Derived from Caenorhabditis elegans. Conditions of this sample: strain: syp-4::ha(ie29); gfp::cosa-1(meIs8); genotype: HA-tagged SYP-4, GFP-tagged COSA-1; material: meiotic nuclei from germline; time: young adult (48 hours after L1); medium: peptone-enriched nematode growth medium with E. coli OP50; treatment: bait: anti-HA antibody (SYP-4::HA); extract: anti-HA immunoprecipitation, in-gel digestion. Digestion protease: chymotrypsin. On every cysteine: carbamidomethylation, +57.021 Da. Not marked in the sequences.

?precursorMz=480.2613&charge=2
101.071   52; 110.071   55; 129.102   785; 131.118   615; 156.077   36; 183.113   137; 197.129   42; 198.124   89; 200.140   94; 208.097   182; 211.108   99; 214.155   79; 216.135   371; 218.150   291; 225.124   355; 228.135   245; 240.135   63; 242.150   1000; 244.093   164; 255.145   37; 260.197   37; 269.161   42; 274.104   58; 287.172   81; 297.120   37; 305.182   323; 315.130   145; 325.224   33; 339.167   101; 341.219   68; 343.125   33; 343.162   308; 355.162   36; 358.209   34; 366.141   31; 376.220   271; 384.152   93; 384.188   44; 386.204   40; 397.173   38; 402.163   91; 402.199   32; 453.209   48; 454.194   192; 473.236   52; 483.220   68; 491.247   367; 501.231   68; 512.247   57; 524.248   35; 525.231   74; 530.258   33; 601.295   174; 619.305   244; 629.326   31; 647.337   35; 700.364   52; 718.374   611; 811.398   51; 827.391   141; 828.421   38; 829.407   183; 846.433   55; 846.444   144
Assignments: 242.150: b(2); 718.374: y(7); 216.135: int SK; 491.247: y(5); 225.124: b(2)-NH3; 305.182: y(3); 343.162: int VQD; 218.150: y(2); 376.220: y(4); 228.135: int QV; 619.305: y(6); 829.407: y(8)-NH3; 601.295: y(6)-H2O; 244.093: int QD; 315.130: int QDA; 200.140: y(2)-H2O; 402.163: int QDAS; 198.124: int SK-H2O; 287.172: y(3)-H2O; 214.155: a(2); 341.219: b(3); 274.104: int DAS; 846.433: y(8); 101.071: imm. Q; 700.364: y(7)-H2O; 473.236: y(5)-H2O; 828.421: y(8)-H2O; 358.209: y(4)-H2O; 402.199: int DASK
Call: LQVQDASKA [99%]
PTMs: none; Chemical formula: C40H70N12O15; Monoisotopic mass: 958.5084 Da; Precursor error: -0.3 ppm; Explained intensity: 62%; Neutral mass: 958.508 Da; Residues the ladder does not order: K8-A9